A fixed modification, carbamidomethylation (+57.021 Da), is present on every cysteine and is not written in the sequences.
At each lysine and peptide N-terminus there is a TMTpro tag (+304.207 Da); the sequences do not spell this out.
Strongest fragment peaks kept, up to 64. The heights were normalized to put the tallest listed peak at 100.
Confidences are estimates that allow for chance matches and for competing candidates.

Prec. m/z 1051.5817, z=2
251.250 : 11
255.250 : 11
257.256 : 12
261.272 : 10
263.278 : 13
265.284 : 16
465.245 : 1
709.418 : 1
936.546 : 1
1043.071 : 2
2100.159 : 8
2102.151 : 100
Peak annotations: y4 (709.418), y6 (936.546), b1 (465.245), parent-NH3++ (1043.071), parent (2102.151)
Interpretation: CPNLTYLNLSGNK (90%)
Mods: only the fixed ones; Monoisotopic mass: 2101.1487 Da; Mass error: +0.1 ppm; Matched intensity: 56%

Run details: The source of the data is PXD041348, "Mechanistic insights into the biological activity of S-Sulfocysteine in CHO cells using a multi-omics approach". This sample is of Cricetulus griseus origin. Recorded for this sample: run type: fraction series; strain: CHO-K1 GS; material: cells; extract: tryptic peptides, high pH reversed-phase fraction; fraction: fraction 4. Protease for the digest: trypsin. The instrument used was timsTOF Pro.